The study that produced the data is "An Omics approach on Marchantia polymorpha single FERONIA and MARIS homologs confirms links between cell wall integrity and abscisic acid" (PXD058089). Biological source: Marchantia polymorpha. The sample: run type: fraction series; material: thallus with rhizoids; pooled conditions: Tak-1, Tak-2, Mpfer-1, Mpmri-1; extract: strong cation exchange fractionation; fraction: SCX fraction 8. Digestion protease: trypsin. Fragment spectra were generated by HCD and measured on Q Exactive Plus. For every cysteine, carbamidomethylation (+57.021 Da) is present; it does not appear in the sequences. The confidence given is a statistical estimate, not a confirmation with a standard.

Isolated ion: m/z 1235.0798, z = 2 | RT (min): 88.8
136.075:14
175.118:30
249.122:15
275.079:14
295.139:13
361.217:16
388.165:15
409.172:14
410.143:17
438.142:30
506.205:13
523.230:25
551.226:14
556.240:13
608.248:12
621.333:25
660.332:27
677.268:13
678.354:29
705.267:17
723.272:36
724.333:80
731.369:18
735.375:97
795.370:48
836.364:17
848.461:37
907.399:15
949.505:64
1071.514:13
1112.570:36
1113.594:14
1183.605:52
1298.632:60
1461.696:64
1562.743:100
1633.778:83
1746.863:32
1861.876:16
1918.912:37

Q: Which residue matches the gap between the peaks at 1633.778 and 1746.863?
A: Difference 113.085, in line with leucine or isoleucine (L/I) (residue mass 113.084).

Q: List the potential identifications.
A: {"YGGCLGDLATYDAYTLGGPYSVR": "90%"}

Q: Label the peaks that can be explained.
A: 175.118 is y1 | 361.217 is y3 | 621.333 is y5 | 678.354 is y6 | 735.375 is y7 | 848.461 is y8 | 949.505 is y9 | 1112.570 is y10 | 1183.605 is y11 | 1298.632 is y12 | 1461.696 is y13 | 1562.743 is y14 | 1633.778 is y15 | 1746.863 is y16 | 1861.876 is y17 | 1918.912 is y18 | 438.142 is b4 | 551.226 is b5 | 608.248 is b6 | 723.272 is b7 | 836.364 is b8 | 907.399 is b9 | 705.267 is b7-H2O | 523.230 is a5 | 275.079 is internal GGC | 388.165 is internal GGCL | 136.075 is immonium Y
Likely also present: TFTFDNM(ox)MNDYYIAPAFM(ox)DK, 2+, precursor 1234.02. Ions: 249.122 is b2 | 409.172 is y3 | 556.240 is y4 | 724.333 is y6 | 795.370 is y7 | 1071.514 is y9